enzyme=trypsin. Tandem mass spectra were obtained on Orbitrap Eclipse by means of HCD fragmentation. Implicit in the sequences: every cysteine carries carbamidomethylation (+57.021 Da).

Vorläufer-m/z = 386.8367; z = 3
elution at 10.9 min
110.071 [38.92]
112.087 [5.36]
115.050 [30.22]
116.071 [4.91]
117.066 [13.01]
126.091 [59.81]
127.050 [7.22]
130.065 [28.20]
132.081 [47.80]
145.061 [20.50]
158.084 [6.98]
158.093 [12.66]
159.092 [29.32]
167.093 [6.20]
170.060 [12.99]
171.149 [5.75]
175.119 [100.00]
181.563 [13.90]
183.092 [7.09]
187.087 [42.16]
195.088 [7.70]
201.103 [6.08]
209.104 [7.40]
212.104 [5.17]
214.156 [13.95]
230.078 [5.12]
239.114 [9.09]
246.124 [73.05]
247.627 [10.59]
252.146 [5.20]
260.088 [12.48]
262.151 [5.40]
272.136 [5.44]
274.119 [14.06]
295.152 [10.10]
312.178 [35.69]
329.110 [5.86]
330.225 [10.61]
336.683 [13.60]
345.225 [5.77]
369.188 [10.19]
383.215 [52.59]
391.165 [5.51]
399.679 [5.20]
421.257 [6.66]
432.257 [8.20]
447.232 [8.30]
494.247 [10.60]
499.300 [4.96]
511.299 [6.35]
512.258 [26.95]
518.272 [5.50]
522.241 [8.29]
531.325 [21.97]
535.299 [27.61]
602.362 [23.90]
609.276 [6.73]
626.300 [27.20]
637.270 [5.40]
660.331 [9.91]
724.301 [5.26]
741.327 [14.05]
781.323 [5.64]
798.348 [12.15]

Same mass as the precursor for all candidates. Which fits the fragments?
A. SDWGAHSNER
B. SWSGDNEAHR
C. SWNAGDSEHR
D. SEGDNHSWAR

Result: B, SWSGDNEAHR.

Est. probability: 0.99
Fragment matches: {"imm H": 110.07, "imm R-NH3": 112.09, "int. SG-CO": 117.07, "int. SG-H2O": 127.05, "int. SG": 145.06, "y1-NH3": 158.09, "imm W": 159.09, "y1": 175.12, "int. AH": 209.10, "int. DN": 230.08, "a2": 246.12, "y4-H2O²⁺": 247.63, "int. SGD": 260.09, "b2": 274.12, "y2-NH3": 295.15, "y2": 312.18, "y3": 383.22, "y7-NH3²⁺": 391.17, "y7²⁺": 399.68, "y4-H2O": 494.25, "y4": 512.26, "y5-NH3": 609.28, "y5": 626.30, "y6-NH3": 724.30, "y6": 741.33, "y7-NH3": 781.32, "y7": 798.35}